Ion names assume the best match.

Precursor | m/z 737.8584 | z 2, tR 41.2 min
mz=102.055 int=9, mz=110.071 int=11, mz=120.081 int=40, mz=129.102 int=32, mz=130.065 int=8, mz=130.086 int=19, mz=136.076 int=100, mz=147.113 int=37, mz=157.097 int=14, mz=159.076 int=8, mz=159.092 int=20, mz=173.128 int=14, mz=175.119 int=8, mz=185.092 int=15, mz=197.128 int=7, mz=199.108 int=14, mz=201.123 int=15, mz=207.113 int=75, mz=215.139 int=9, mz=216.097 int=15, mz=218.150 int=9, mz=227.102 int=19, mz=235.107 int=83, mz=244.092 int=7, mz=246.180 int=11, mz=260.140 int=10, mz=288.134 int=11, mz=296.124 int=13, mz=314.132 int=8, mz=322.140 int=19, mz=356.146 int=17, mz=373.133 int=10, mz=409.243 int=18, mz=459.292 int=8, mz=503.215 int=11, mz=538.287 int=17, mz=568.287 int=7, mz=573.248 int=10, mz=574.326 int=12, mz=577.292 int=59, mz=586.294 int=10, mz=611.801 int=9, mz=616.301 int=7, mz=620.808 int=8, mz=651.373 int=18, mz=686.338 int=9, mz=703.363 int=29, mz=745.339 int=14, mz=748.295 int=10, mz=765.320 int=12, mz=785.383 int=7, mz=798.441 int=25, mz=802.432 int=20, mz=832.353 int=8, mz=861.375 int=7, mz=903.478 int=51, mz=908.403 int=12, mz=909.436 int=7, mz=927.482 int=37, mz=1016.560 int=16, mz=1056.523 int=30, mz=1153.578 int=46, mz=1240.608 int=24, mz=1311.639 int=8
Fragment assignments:
  147.113 y1 +K
  246.180 y2 +V
  409.243 y3 +Y
  538.287 y4 +E
  651.373 y5 +L
  798.441 y6 +F
  927.482 y7 +E
  1056.523 y8 +E
  1153.578 y9 +P
  577.292 y9^2+
  1240.608 y10 +S
  620.808 y10^2+
  1311.639 y11 +A
  235.107 b2 +YA
  322.140 b3 +S
  129.102 y1-H2O
  130.086 y1-NH3
  568.287 y9-H2O^2+
  611.801 y10-H2O^2+
  207.113 a2
  157.097 internal SP-CO
  159.076 internal AS
  185.092 internal SP
  199.108 internal PE-CO
  227.102 internal PE
  296.124 internal SPE-H2O
  314.132 internal SPE
  356.146 internal PEE
  503.215 internal PEEF
  616.301 internal PEEFL
  745.339 internal PEEFLE
  102.055 imm(E)
  120.081 imm(F)
  136.076 imm(Y)
First choice: YASPEEFLEYVK - 99%
Mods: none | Molecular formula: C70H99N13O22 | Monoisotopic mass: 1473.7028 Da | Mass error: -0.3 ppm | Intensity explained: 69% | Cleavages seen: 11 of 11 | Neutral mass: 1473.702 Da | Stretches of unproven order: none

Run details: This sample is of Pocillopora acuta origin. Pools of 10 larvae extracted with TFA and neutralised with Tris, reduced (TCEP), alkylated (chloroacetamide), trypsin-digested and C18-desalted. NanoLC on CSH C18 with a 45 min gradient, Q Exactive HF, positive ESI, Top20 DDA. Sample details: material: whole larvae (pool of 10); time: stage 4 settler. The protease here was trypsin. Instrument: Q Exactive HF; fragmentation: HCD.